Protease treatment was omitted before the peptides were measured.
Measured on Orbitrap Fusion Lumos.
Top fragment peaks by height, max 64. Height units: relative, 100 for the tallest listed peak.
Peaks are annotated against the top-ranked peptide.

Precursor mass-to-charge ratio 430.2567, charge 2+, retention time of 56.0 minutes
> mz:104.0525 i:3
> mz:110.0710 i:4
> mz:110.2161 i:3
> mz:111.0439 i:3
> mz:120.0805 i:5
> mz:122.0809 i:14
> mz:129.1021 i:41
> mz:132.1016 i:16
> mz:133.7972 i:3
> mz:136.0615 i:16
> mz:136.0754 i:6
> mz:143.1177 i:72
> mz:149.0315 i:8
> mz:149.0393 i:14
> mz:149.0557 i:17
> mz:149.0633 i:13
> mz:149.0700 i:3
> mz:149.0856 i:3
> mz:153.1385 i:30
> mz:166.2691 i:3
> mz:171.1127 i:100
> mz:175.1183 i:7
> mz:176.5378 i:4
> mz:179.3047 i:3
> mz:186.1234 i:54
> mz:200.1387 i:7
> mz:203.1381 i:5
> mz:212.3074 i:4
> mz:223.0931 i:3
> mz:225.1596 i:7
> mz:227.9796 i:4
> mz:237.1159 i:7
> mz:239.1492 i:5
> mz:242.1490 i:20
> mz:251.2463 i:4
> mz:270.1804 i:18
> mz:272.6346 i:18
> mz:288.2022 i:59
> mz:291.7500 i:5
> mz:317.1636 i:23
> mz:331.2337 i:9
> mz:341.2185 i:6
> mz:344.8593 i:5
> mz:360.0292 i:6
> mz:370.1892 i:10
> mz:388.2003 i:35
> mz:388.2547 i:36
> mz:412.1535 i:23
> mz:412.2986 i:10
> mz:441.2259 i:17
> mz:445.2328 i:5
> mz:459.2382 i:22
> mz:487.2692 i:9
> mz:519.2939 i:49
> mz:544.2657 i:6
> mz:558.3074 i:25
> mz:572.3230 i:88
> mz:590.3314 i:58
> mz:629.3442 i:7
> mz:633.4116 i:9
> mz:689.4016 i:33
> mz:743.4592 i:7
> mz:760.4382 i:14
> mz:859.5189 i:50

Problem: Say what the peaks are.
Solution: imm M at 104.0525; y1+ at 132.1016; a2+ at 143.1177; b2+ at 171.1127; y2+ at 203.1381; internal AVA at 242.1490; b3+ at 270.1804; internal MGK at 317.1636; y3+ at 331.2337; b4+ at 341.2185; internal AMGK at 388.2003; y4+ at 388.2547; y5+ at 519.2939; y6+ at 590.3314; y7+ at 689.4016; y8+ at 760.4382

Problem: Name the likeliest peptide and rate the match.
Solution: VAVAMGKAL
ID confidence: 99%
Competing matches: none

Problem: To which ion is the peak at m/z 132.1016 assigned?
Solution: The peak at m/z 132.1016 belongs to y1+, i.e. the last residue (L), charge 1+.